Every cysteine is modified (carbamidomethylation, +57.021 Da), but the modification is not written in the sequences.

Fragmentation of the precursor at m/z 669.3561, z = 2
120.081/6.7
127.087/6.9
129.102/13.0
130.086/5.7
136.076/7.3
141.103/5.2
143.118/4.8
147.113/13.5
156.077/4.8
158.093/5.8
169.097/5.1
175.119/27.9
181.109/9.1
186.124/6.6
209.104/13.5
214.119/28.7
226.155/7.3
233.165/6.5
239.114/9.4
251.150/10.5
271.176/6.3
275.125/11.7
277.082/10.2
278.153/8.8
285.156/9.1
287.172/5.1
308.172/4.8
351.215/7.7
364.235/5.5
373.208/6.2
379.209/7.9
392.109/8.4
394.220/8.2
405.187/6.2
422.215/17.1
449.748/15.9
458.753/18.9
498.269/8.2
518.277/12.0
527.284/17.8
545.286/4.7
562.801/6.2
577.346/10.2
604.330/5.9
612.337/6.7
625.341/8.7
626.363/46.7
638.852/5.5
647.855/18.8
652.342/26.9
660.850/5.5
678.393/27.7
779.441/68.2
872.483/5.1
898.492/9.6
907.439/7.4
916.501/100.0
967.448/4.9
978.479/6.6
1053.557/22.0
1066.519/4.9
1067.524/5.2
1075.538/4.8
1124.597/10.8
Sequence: [+43.0058]-AVAHHTTAAFIR
Match probability: 99%
Calculated monoisotopic mass: 1336.7000 Da; Precursor mass error: -1.8 ppm; Intensity explained: 61%; Cleavages seen: 8 of 11; Organism: Homo sapiens
Interpreted peaks:
- 916.50: y(8)
- 779.44: y(7)
- 214.12: b(2)
- 175.12: y(1)
- 678.39: y(6)
- 1053.56: y(9)
- 458.75: y(8)^2
- 527.28: y(9)^2
- 422.22: b(4)
- 449.75: y(8)-H2O^2
- 209.10: AH internal
- 518.28: y(9)-H2O^2
- 275.13: HH internal
- 1124.60: y(10)
- 577.35: y(5)
- 898.49: y(8)-H2O
- 239.11: HT internal
- 181.11: AH-CO internal
- 285.16: b(3)
- 394.22: a(4)
- 612.34: y(11)^2
- 120.08: imm. F
- 186.12: a(2)
- 271.18: y(2)-NH3
- 562.80: y(10)^2
- 158.09: y(1)-NH3
- 660.85: prec-NH3^2
- 308.17: VAH internal

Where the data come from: In terms of species, the sample is from Homo sapiens. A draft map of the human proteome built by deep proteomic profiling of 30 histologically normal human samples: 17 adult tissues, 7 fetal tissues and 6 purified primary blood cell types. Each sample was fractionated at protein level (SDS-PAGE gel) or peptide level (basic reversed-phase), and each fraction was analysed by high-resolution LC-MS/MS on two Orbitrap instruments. The sample: clinical group: histologically normal; time: adult; material: monocytes; extract: basic reversed-phase peptide fractionation; method: basic reversed-phase fractionation, LTQ Orbitrap Elite; fraction: 14. Digest: trypsin. These are HCD spectra.